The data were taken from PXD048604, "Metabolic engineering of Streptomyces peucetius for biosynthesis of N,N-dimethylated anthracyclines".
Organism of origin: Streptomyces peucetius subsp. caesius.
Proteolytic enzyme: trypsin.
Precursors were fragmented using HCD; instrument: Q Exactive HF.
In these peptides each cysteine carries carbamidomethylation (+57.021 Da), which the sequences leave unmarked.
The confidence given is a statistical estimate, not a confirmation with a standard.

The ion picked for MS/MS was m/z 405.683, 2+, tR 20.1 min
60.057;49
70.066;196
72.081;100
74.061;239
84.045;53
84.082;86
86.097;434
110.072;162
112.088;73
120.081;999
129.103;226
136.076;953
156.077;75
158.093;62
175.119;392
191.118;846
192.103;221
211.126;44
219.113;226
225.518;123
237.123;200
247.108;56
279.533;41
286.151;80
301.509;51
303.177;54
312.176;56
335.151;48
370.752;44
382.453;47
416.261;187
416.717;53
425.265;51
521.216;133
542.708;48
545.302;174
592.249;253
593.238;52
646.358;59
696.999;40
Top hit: AFADACR
Chance of being right: 98%
Monoisotopic mass: 809.3490 Da; Order not fixed by the main ion series: A1-F2, D4-A5
Peak assignments: immonium R-NH3 112.09, immonium F 120.08, y1-NH3 158.09, y1 175.12, a2 191.12, b2 219.11, y2 335.15, y4 521.22, y5 592.25